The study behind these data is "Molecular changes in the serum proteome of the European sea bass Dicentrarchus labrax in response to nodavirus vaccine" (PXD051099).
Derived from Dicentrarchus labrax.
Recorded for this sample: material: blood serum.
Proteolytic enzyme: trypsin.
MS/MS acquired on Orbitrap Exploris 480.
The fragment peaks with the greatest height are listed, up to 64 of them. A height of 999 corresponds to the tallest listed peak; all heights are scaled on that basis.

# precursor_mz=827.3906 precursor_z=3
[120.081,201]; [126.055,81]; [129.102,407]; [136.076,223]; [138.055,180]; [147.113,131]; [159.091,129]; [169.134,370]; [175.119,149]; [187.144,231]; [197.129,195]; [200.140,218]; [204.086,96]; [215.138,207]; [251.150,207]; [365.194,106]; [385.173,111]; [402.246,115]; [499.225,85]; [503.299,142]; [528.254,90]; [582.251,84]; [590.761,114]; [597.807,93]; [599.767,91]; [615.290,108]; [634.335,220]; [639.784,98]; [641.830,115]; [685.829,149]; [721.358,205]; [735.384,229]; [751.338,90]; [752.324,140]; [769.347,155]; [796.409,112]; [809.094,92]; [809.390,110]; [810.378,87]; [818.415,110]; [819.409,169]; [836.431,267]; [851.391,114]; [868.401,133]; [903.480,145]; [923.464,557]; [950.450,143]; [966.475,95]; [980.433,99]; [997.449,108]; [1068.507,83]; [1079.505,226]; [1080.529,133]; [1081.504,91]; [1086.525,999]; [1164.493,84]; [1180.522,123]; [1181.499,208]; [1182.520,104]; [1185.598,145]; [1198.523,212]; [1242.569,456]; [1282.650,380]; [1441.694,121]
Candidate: QQHGGNFVESNPVYSTTMTGGLR (0.99)
Modified residues: none; Theoretical neutral mass: 2479.1550 Da; Precursor mass error: -2.0 ppm; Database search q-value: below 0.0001; Species: Dicentrarchus labrax
Fragment ions:
1086.525  y10
923.464  y9
1282.650  y12
169.134  int(PV-CO)
836.431  y8
735.384  y7
136.076  immonium Y
634.335  y6
1198.523  b11
1181.499  b11-NH3
120.081  immonium F
197.129  int(PV)
819.409  y8-NH3
769.347  b7
175.119  y1
1185.598  y11
503.299  y5
868.401  b8
1180.522  b11-H2O
402.246  y4
641.830  y12^2
590.761  b11-H2O^2
385.173  b7^2
818.415  y8-H2O
997.449  b9
980.433  b9-NH3
639.784  b12-NH3^2
599.767  b11^2
499.225  b9^2
1068.507  y10-H2O